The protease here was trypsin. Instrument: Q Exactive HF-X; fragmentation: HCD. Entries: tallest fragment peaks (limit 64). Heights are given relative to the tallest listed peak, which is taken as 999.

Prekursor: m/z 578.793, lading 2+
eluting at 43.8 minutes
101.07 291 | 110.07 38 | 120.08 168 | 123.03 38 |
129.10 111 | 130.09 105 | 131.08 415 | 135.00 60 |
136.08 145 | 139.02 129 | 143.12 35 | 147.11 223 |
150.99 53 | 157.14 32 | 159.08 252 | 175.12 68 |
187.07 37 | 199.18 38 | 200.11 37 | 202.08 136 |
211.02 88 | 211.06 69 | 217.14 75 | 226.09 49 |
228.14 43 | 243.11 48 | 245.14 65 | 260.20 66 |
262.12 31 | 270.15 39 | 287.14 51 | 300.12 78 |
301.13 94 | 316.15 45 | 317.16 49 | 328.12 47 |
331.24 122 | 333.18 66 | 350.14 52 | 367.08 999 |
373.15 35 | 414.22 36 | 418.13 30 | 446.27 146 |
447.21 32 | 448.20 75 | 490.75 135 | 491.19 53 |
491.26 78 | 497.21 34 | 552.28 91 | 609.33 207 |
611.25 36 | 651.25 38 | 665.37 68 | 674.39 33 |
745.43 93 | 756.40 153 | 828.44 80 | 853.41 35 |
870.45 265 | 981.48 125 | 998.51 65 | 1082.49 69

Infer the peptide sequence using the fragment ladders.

The precursor, m/z 578.793 with charge state 2+, has neutral mass 1155.571 Da.

y-ion series, C-terminus onward, starting at 19.018 (water plus a proton):
y1 147.11: +128.09 = K
y2 260.20: +113.09 = L/I
y3 331.24: +71.04 = A
y4 446.27: +115.03 = D
y5 609.33: +163.06 = Y
y6 756.40: +147.07 = F
y7 870.45: +114.05 = N
y8 998.51: +128.06 = Q
The last y ion falls 158.07 short of MH+, which corresponds to a gap that fits A + S, or G + T (order open)

b series | from N-terminus | start H+ (1.007):
b2 159.08: +158.07 = a gap that fits A + S, or G + T (order open)
b3 287.14: +128.06 = Q

Putting the steps together: [158.07 Da]QNFYDALK. This is not a full sequence. L stands for leucine or isoleucine, which have the same mass.

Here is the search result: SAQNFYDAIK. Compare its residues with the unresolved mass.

- SA: calculated 158.069, observed 158.07
Total: 1155.556 Da calculated, 1155.571 Da from the precursor.

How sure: high
Fragment matches: 131.08 [a2] | 101.07 [imm. Q] | 870.45 [y7] | 159.08 [b2] | 147.11 [y1] | 609.33 [y5] | 120.08 [imm. F] | 756.40 [y6] | 446.27 [y4] | 136.08 [imm. Y] | 490.75 [y8-H2O++] | 981.48 [y8-NH3] | 331.24 [y3] | 129.10 [y1-H2O] | 130.09 [y1-NH3] | 260.20 [y2] | 998.51 [y8] | 350.14 [int(YDA)] | 287.14 [b3] | 243.11 [int(QN)] | 187.07 [int(DA)] | 200.11 [int(AQ)] | 853.41 [y7-NH3] | 497.21 [int(FYDA)] | 262.12 [int(NF)]